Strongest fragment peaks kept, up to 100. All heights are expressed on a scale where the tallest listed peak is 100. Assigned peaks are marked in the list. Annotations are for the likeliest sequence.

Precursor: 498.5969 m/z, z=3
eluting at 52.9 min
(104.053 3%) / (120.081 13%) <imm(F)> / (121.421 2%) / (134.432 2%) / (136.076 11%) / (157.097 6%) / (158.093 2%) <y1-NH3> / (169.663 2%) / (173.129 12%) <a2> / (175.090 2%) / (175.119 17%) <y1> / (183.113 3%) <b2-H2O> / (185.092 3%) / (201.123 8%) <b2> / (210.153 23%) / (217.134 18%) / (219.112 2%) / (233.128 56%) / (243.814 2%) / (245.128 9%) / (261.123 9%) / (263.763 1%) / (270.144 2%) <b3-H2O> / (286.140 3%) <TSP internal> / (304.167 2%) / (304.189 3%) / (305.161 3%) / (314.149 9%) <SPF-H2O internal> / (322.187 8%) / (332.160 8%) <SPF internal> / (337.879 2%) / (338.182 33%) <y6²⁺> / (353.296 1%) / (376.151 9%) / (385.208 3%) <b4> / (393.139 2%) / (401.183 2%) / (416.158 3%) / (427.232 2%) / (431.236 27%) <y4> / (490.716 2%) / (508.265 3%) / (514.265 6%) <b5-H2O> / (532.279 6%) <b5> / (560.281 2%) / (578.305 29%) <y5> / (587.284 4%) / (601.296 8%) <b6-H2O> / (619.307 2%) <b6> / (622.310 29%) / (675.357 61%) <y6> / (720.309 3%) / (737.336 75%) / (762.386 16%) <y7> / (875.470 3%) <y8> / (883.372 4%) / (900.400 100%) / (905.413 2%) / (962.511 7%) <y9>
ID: VTSPFSLSPFGQAR, probability 99%
Mods: none; Formula: C68H104N18O20; Calculated monoisotopic mass: 1492.7674 Da; Mass error: +1.0 ppm; Bond coverage: 9 of 13; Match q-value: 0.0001; Protein match: Probable phosphoketolase (slr0453, P74690); Location: 2-15

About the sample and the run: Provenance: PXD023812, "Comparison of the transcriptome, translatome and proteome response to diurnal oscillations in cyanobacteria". The sample was prepared from Synechocystis sp. PCC 6803 substr. GT-I. Conditions of this sample: strain: PCC 6803 substrain GT-I; material: cells; medium: BG-11; setting: turbidostat photobioreactor, artificial day-night light regime, 7% CO2. Digestion was done with trypsin. Peptides were fragmented with HCD and the spectra were recorded on Q Exactive HF.